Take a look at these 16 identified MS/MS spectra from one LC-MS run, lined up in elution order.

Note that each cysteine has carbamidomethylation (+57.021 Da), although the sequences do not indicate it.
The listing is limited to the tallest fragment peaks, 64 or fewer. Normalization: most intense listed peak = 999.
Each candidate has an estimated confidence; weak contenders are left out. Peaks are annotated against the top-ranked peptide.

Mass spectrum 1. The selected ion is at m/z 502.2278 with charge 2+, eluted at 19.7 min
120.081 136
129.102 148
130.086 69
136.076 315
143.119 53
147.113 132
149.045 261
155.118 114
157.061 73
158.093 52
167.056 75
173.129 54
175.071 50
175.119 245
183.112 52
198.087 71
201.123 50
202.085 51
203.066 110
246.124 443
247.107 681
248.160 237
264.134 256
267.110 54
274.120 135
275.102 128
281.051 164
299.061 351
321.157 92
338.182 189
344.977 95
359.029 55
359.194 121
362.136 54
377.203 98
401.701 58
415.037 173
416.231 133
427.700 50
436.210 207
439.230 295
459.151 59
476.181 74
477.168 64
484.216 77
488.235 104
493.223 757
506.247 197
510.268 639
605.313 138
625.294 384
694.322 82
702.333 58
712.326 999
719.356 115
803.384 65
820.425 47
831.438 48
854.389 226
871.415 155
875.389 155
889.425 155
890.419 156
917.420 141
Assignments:
mz,ion
136.08,immonium Y
158.09,y1-NH3
175.07,int(SD-CO)
175.12,y1
203.07,int(SD)
264.13,a2
274.12,b2-H2O
275.10,b2-NH3
321.16,y2-NH3
338.18,y2
362.14,b3-NH3
439.23,y3
476.18,b4-H2O
493.22,precursor-H2O^2
510.27,y4
625.29,y5
694.32,y6-H2O
712.33,y6
875.39,y7
Assignment: QYSDATYR
Certainty: near certain
Mods: none
Bond coverage: 7 of 7
From protein: Hephaestin (cp, A0A8C4EIT7)
Species: Dicentrarchus labrax
Order not fixed by the main ion series: none

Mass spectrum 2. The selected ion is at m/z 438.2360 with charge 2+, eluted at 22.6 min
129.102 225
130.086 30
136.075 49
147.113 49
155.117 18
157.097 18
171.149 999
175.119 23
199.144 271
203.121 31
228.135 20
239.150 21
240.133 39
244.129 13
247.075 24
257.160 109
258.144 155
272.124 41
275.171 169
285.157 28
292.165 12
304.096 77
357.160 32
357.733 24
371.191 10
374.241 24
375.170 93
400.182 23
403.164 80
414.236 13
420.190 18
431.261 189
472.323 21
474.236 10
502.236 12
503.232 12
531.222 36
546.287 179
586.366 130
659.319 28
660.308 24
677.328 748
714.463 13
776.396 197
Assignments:
mz,ion
129.10,y1-H2O
130.09,y1-NH3
147.11,y1
157.10,int(GV)
171.15,a2
199.14,b2
228.14,int(VQ)
247.08,int(MD)
257.16,y2-H2O
258.14,y2-NH3
272.12,int(DGV)
275.17,y2
285.16,int(GVQ)
304.10,int(MDG)
374.24,y3
400.18,int(DGVQ)
403.16,int(VMDG)
414.24,y4-NH3
431.26,y4
474.24,a5
502.24,b5
546.29,y5
659.32,y6-H2O
660.31,y6-NH3
677.33,y6
776.40,y7
Assignment: VVMDGVQK
Certainty: near certain
Mods: none
Bond coverage: 7 of 7
From protein: Complement component c3b, tandem duplicate 1 (LOC127354096, A0A8C4GSL5)
Species: Dicentrarchus labrax
Order not fixed by the main ion series: none

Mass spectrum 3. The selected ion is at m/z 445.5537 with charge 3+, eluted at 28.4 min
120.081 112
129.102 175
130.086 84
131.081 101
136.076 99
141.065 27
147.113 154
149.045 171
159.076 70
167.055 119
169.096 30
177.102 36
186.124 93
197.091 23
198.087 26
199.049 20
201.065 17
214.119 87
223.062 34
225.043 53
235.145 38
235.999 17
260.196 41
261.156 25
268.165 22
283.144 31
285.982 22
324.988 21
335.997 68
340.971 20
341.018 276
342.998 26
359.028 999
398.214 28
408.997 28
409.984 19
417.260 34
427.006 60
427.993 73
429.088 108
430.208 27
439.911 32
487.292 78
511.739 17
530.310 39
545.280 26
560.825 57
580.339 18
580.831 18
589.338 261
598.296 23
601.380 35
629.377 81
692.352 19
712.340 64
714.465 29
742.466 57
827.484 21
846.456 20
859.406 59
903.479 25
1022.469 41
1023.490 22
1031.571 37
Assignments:
mz,ion
120.08,immonium F
129.10,y1-H2O
130.09,y1-NH3
131.08,y3^2
136.08,immonium Y
147.11,y1
186.12,a2
197.09,b2-NH3
214.12,b2
261.16,y3
398.21,y4
430.21,y8^2
511.74,y9^2
598.30,y6
712.34,y7
859.41,y8
1022.47,y9
Assignment: VNVYFNEAHGGK
Certainty: near certain
Mods: none
Bond coverage: 8 of 11
From protein: Tubulin beta chain (TUB, E6ZF69)
Species: Dicentrarchus labrax
Order not fixed by the main ion series: V1-N2, E7-A8

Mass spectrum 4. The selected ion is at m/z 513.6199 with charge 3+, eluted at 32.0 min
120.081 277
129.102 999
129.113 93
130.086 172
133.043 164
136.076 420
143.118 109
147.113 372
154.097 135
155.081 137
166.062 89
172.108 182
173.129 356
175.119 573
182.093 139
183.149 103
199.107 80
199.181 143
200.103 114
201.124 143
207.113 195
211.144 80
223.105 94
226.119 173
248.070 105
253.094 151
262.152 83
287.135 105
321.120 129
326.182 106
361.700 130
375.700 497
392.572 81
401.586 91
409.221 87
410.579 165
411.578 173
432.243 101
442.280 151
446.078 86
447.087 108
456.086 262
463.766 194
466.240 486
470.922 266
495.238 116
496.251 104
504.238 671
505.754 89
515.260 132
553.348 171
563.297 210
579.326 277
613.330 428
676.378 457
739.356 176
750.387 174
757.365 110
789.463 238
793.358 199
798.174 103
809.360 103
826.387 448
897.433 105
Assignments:
mz,ion
129.10,y1-H2O
129.11,a1
130.09,y1-NH3
147.11,y1
375.70,b6^2
432.24,b7^2
463.77,y7^2
496.25,b4-H2O
563.30,y4
613.33,b5
676.38,y5
750.39,b6
789.46,y6
Assignment: RIEDVHLLMERK
Certainty: very likely
Mods: none
Bond coverage: 5 of 11
Order not fixed by the main ion series: R1-V5, M9-R11
Probably co-isolated: QASCLGFSR, 2+, precursor 513.24. Ions: y1 175.12, b2 200.10, y2 262.15, b3 287.14, y3 409.22, y4 466.24, y5 579.33, y6 739.36, y7 826.39

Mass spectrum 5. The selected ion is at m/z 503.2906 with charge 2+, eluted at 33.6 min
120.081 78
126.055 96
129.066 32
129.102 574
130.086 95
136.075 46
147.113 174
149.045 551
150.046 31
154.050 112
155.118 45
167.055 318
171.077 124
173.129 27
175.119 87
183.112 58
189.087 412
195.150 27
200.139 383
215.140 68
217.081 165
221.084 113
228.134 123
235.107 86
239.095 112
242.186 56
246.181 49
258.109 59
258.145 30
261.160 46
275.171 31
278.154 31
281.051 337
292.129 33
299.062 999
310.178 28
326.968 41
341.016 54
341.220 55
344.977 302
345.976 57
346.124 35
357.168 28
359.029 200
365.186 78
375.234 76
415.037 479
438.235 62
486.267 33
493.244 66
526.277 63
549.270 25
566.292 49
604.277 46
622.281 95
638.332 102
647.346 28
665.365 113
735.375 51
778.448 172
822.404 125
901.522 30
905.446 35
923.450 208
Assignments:
mz,ion
129.10,y1-H2O
130.09,y1-NH3
136.08,immonium Y
147.11,y1
200.14,a2
228.13,b2
258.15,y2-NH3
275.17,y2
341.22,b3
438.24,y3
549.27,y4-NH3
566.29,y4
665.37,y5
778.45,y6
Assignment: NIIVQYQK
Certainty: near certain
Mods: none
Bond coverage: 6 of 7
From protein: Vitellogenin domain-containing protein (apobb.1, A0A8C4GX89)
Species: Dicentrarchus labrax
Order not fixed by the main ion series: N1-I2
Probably co-isolated: SEELKTSLEQSMK, 3+, precursor 503.92. Ions: b2 217.08, y2 278.15, b3 346.12, y3 365.19, y4 493.24, y6 735.38, y7 822.40, y8 923.45

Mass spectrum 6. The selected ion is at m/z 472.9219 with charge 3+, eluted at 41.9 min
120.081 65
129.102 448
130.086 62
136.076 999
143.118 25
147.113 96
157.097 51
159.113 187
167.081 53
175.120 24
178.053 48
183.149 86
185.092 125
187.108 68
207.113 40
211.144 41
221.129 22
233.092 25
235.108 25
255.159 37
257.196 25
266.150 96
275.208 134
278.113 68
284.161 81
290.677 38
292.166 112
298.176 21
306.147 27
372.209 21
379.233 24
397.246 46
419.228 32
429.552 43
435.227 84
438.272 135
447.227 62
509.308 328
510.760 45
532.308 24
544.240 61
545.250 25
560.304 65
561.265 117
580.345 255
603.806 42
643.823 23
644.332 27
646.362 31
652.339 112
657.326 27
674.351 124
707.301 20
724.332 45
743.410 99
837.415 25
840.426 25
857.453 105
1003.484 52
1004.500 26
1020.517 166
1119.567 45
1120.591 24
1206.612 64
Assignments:
mz,ion
129.10,y1-H2O
130.09,y1-NH3
136.08,immonium Y
147.11,y1
157.10,int(PS-CO)
159.11,int(SV-CO)
167.08,int(PS-H2O)
183.15,a2
185.09,int(PS)
187.11,int(SV)
207.11,int(YA-CO)
211.14,b2
235.11,int(YA)
255.16,y4^2
257.20,y2-H2O
266.15,int(PSV-H2O)
275.21,y2
278.11,int(YN)
284.16,int(PSV)
290.68,y5^2
292.17,int(YK)
298.18,b3
306.15,int(YAA)
372.21,y6^2
379.23,b4-H2O
397.25,b4
435.23,y11^3
438.27,y3
447.23,int(PSVY)
509.31,y4
510.76,y8^2
560.30,b5
561.27,int(PSVYN)
580.35,y5
603.81,y10^2
643.82,y11-NH3^2
652.34,y11^2
657.33,b6-NH3
674.35,b6
724.33,int(PSVYNY)
743.41,y6
837.42,b7
840.43,y7-NH3
857.45,y7
1003.48,y8-NH3
1020.52,y8
1206.61,y10
Assignment: LPSVYNYAAYKK
Certainty: near certain
Mods: none
Bond coverage: 11 of 11
From protein: Complement component C7 (c7a, A0A8C4FDD5)
Species: Dicentrarchus labrax
Order not fixed by the main ion series: none

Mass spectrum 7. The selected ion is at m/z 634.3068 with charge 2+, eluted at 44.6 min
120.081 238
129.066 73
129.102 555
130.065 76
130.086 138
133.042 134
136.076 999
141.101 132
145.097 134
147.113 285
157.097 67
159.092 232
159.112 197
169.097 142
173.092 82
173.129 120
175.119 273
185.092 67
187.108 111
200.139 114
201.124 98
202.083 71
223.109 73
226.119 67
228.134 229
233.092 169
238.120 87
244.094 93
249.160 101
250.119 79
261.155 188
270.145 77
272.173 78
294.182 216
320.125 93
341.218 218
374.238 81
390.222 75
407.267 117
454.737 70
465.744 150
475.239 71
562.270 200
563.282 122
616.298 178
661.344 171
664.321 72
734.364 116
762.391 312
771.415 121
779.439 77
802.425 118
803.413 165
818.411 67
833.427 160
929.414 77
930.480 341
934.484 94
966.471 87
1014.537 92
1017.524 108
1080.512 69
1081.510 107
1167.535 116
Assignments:
mz,ion
136.08,immonium Y
159.09,immonium W
175.12,y1
223.11,a2
233.09,b2-H2O
270.15,int(PAT)
320.13,b3-H2O
465.74,y9^2
475.24,y4
562.27,y5
661.34,y6
762.39,y7
833.43,y8
930.48,y9
1017.52,y10
Assignment: YSSPATVSGWGR
Certainty: near certain
Mods: none
Bond coverage: 8 of 11
From protein: Coagulation factor IX (f9a, A0A8P4GQN2)
Species: Dicentrarchus labrax
Order not fixed by the main ion series: Y1-S2, G9-G11

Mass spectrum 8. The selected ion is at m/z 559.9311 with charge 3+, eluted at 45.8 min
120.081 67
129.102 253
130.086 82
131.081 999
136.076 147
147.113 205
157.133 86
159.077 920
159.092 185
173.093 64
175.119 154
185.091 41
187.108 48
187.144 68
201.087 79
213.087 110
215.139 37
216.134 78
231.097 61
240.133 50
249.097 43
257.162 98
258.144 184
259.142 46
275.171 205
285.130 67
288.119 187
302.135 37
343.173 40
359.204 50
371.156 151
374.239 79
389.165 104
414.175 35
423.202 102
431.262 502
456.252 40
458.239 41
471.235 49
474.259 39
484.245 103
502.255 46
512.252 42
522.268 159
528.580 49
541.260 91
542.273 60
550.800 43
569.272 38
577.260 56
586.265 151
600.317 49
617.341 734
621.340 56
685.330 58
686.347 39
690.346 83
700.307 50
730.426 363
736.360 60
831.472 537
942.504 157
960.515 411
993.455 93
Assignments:
mz,ion
120.08,immonium F
136.08,immonium Y
175.12,y1
259.14,b2-NH3
343.17,y5^2
359.20,y3-CH4SO
423.20,y3
522.27,y4-CH4SO
577.26,b5
586.27,y4
621.34,y5-CH4SO
685.33,y5
690.35,b6
736.36,y6-CH4SO
993.46,b9
Assignment: KFEDGLSTDVYTM(ox)R
Certainty: very likely
Mods: oxidation on M13
Bond coverage: 6 of 13
Order not fixed by the main ion series: K1-G5, S7-D9, T12-M13
Probably co-isolated: SAETLWGVQK, 2+, precursor 559.80. Ions: y1 147.11, b2 159.08, y2 275.17, b3 288.12, y3 374.24, b4 389.17, y4 431.26, y5 617.34, y6 730.43, y7 831.47, y8 960.52

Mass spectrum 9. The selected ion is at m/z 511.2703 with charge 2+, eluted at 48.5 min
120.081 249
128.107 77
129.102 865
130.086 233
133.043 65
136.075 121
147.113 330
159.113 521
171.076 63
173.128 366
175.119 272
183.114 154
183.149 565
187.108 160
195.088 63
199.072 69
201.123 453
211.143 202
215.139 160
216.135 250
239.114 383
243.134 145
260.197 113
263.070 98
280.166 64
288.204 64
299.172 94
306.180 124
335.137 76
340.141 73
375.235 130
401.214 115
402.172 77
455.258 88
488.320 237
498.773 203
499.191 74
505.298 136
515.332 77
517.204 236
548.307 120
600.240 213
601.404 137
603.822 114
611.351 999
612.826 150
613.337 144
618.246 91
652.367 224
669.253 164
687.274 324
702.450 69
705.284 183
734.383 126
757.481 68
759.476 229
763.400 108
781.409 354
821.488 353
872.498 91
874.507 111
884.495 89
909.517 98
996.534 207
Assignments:
mz,ion
175.12,y1
199.07,b2-CH4SO
263.07,b2
288.20,y2
375.24,y3
488.32,y4
601.40,y5
702.45,y6
759.48,y7
874.51,y8
Assignment: M(ox)DGTILSIR
Certainty: very likely
Mods: oxidation on M1
Bond coverage: 8 of 8
From protein: Sex hormone-binding globulin (shbg, Q5MNV9)
Species: Dicentrarchus labrax
Order not fixed by the main ion series: none

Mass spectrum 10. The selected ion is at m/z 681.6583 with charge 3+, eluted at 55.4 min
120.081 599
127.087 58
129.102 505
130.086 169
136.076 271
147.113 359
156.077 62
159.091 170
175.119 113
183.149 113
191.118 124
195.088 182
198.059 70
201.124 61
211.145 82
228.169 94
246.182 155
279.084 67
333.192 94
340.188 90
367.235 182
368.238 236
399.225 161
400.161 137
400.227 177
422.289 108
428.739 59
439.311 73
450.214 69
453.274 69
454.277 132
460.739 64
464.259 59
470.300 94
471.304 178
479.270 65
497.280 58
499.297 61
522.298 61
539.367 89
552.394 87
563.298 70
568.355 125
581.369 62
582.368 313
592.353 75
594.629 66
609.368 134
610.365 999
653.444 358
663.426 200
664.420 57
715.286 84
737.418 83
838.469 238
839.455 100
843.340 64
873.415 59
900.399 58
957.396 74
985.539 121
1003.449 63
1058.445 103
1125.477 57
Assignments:
mz,ion
120.08,immonium F
129.10,y1-H2O
130.09,y1-NH3
147.11,y1
159.09,immonium W
228.17,y2-H2O
246.18,y2
400.16,b3
522.30,y4
715.29,b5
737.42,y6
838.47,y7
843.34,b6
957.40,b7
985.54,y8
1058.45,b8
Assignment: FDHWEQNTFTSKFEVK
Certainty: near certain
Mods: none
Bond coverage: 10 of 15
From protein: Complement component c3b, tandem duplicate 1 (LOC127354096, A0A8C4GSL5)
Species: Dicentrarchus labrax
Order not fixed by the main ion series: F1-H3, W4-E5, S11-K12, F13-E14

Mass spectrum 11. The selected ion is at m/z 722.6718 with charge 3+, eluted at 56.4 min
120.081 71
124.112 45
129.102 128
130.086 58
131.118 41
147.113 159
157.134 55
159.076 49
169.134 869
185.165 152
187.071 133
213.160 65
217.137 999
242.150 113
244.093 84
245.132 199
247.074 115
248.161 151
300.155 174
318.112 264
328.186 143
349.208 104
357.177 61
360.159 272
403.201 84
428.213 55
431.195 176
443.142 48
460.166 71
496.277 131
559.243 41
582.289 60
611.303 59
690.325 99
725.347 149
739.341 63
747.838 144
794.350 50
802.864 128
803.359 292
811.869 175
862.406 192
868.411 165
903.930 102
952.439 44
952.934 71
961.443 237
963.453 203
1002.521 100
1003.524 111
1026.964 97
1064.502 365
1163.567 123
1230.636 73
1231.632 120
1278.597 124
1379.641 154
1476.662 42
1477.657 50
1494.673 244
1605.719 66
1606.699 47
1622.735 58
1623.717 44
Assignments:
mz,ion
120.08,immonium F
129.10,y1-H2O
130.09,y1-NH3
147.11,y1
159.08,int(DA-CO)
187.07,int(DA)
217.14,a2
242.15,int(LQ)
244.09,int(QD)
245.13,b2
247.07,int(MD)
248.16,y2
300.16,int(DAL)
318.11,int(MDA)
349.21,y3
357.18,int(LQD)
360.16,b3
403.20,a4
428.21,int(DALQ)
431.20,b4
460.17,int(QDTD)
496.28,y4
582.29,y10^2
611.30,y5
690.33,y12^2
725.35,y6
747.84,y13^2
802.86,y14-H2O^2
803.36,y14-NH3^2
811.87,y14^2
862.41,y7
868.41,y15^2
903.93,y16^2
952.44,y17-H2O^2
952.93,y17-NH3^2
961.44,y17^2
963.45,y8
1026.96,y18^2
1064.50,y9
1163.57,y10
1278.60,y11
1379.64,y12
1476.66,y13-H2O
1477.66,y13-NH3
1494.67,y13
1622.74,y14
Assignment: IMDALQDTDVTTHNDFTTK
Certainty: near certain
Mods: none
Bond coverage: 18 of 18
From protein: Vitellogenin domain-containing protein (pum2, A0A8C4GTF6)
Species: Dicentrarchus labrax
Order not fixed by the main ion series: none

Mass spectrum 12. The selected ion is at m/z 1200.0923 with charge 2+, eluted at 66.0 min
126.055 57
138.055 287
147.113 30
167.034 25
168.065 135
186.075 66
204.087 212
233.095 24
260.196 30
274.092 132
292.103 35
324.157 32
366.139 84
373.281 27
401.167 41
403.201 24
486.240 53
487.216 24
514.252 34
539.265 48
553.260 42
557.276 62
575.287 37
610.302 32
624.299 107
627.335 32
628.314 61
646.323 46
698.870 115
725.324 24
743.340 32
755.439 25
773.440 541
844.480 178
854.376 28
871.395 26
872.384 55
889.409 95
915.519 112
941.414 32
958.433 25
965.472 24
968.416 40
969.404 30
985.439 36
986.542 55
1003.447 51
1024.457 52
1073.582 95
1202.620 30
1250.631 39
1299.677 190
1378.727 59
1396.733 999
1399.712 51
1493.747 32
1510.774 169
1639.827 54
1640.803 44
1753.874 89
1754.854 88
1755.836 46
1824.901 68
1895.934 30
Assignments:
mz,ion
147.11,y1
233.10,int(MT)
260.20,y2
324.16,int(PPE)
373.28,y3
401.17,int(PTSD)
403.20,b4
486.24,b5-H2O
514.25,int(PTSDL)
553.26,int(PPESAA)
557.28,b6-H2O
575.29,b6
627.34,int(PTSDLL)
628.31,b7-H2O
646.32,b7
698.87,y14^2
743.34,b8-NH3
773.44,y7
844.48,y8
871.40,b9-H2O
872.38,b9-NH3
889.41,b9
915.52,y9
985.44,b10-H2O
986.54,y10
1003.45,b10
1073.58,y11
1202.62,y12
1299.68,y13
1378.73,y14-H2O
1396.73,y14
1493.75,y15-NH3
1510.77,y15
1639.83,y16
1753.87,y17
1824.90,y18
1895.93,y19
Assignment: GIMTTAANENPPESAAAPTSDLLK
Certainty: near certain
Mods: none
Bond coverage: 17 of 23
Order not fixed by the main ion series: G1-T4, P18-D21

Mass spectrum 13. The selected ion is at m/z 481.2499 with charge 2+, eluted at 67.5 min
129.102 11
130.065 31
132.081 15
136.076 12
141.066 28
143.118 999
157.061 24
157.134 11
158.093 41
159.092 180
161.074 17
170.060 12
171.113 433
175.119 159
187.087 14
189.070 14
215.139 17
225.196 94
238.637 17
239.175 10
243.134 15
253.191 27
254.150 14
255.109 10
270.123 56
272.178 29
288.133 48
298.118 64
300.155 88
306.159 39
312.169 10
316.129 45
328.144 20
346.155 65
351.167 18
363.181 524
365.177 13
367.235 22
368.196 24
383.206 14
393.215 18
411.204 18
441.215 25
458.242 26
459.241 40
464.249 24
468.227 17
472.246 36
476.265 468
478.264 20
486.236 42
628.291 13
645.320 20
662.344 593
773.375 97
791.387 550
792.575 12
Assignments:
mz,ion
143.12,a2
158.09,y1-NH3
159.09,immonium W
161.07,int(GM-CO)
171.11,b2
175.12,y1
189.07,int(GM)
215.14,int(LE-CO)
238.64,y4^2
243.13,int(LE)
288.13,int(EW-CO)
298.12,int(EW-H2O)
300.16,b3
306.16,y2
316.13,int(EW)
346.16,y3-NH3
363.18,y3
458.24,a4
459.24,y4-NH3
468.23,b4-H2O
472.25,precursor-H2O^2
476.27,y4
486.24,b4
645.32,y5-NH3
662.34,y5
773.38,y6-H2O
791.39,y6
Assignment: GLEWIGMR
Certainty: near certain
Mods: none
Bond coverage: 6 of 7
Order not fixed by the main ion series: G1-L2

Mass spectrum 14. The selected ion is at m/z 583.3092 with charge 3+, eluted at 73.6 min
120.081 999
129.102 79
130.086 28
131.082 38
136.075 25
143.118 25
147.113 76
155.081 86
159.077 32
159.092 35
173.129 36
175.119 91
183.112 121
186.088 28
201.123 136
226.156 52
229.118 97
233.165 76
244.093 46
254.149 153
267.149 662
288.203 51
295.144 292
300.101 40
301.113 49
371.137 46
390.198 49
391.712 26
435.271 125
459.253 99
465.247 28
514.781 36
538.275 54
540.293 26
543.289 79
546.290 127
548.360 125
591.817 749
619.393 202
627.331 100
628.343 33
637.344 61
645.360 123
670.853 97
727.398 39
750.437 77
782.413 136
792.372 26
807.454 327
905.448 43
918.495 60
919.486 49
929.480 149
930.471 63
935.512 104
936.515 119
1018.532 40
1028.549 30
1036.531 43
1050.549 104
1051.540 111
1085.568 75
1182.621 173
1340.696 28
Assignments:
mz,ion
120.08,immonium F
129.10,y1-H2O
130.09,y1-NH3
131.08,int(SA-CO)
147.11,y1
155.08,int(PG)
159.08,int(SA)
173.13,int(IS-CO)
183.11,int(IS-H2O)
201.12,int(IS)
244.09,int(NE)
254.15,int(PGV)
267.15,a2
295.14,b2
390.20,y3
391.71,y7^2
465.25,y8^2
514.78,y9^2
538.28,int(PGVFH)
543.29,y10^2
546.29,y5
591.82,y11^2
627.33,y12^2
637.34,int(PGVFHV)
645.36,y6
670.85,y13^2
727.40,y14^2
782.41,y7
929.48,y8
1028.55,y9
1085.57,y10
1182.62,y11
1340.70,y13
Assignment: FFISAPGVFHVGVNEK
Certainty: near certain
Mods: none
Bond coverage: 12 of 15
From protein: Complement C4B (Chido/Rodgers blood group) (LOC127366977, A0A8C4ES51)
Species: Dicentrarchus labrax
Order not fixed by the main ion series: G12-V13, N14-E15
Probably co-isolated: LDQGMALFIR, 2+, precursor 582.32. Ions: y1 175.12, b2 229.12, y2 288.20, y3 435.27, y5 619.39, y6 750.44, y7 807.45, y8 935.51

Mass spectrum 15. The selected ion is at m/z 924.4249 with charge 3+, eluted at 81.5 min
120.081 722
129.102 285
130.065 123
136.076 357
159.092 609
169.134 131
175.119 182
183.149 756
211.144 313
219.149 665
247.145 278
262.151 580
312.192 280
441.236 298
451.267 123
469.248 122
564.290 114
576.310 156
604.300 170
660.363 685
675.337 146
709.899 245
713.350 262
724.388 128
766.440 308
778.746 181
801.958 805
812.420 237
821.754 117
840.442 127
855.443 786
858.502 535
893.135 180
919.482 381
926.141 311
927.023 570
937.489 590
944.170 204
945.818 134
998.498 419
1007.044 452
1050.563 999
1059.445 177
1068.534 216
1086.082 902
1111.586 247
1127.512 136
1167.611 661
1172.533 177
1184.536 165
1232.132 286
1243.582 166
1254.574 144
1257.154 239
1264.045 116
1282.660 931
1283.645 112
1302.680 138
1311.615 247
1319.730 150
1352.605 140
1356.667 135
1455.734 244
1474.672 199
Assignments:
mz,ion
120.08,immonium F
136.08,immonium Y
175.12,y1
219.15,a2
247.15,b2
469.25,y7^2
564.29,y4
840.44,y6
937.49,y7
1068.53,y8
1127.51,y18^2
1311.62,y11
1474.67,y12
Assignment: FVEAANNYMEKYGADMPYIQNFR
Certainty: very likely
Mods: none
Bond coverage: 9 of 22
From protein: Vitellogenin domain-containing protein (apobb.1, A0A8C4GX89)
Species: Dicentrarchus labrax
Order not fixed by the main ion series: F1-V2, E3-A5, N6-K11, G13-D15, Y18-I19, Q20-F22

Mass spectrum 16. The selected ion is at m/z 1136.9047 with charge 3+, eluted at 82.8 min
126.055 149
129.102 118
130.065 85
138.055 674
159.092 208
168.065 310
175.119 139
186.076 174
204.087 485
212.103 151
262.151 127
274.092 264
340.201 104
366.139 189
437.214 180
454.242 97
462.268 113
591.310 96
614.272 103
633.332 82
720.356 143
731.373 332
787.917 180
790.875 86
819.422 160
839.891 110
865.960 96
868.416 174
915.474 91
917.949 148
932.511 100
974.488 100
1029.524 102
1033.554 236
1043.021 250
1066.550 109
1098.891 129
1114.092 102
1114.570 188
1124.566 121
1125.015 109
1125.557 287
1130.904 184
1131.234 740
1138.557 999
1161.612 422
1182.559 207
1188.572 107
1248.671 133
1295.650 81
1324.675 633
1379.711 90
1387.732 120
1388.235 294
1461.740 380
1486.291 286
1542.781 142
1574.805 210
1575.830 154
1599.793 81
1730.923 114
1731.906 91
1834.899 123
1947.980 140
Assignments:
mz,ion
159.09,immonium W
175.12,y1
212.10,b2
262.15,y2
462.27,y4
591.31,y5
720.36,y6
731.37,y12^2
787.92,y13^2
819.42,y7
839.89,b14^2
865.96,y15^2
868.42,b15^2
917.95,b16^2
932.51,y8
974.49,b17^2
1033.55,y9
1043.02,b18^2
1098.89,y28^3
1114.09,y19^2
1124.57,b19^2
1130.90,precursor-H2O^3
1131.23,precursor-NH3^3
1161.61,y10
1182.56,b10
1188.57,b20^2
1248.67,y21^2
1295.65,b22^2
1324.68,y11
1461.74,y12
1574.81,y13
1730.92,y15
1834.90,b16
1947.98,b17
Assignment: NPNTEQNDRLPWNVGVLHYQTLVEETVSR
Certainty: near certain
Mods: none
Bond coverage: 18 of 28
From protein: Complement component C9 (A0A8C4F532)
Species: Dicentrarchus labrax
Order not fixed by the main ion series: N3-D8, R9-L10, P11-V14, T26-V27

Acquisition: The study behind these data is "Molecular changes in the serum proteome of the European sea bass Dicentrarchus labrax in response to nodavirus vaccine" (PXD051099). Sample organism: Dicentrarchus labrax. Recorded for this sample: material: blood serum. Proteins were cut into peptides with trypsin. The instrument in this experiment was Orbitrap Exploris 480.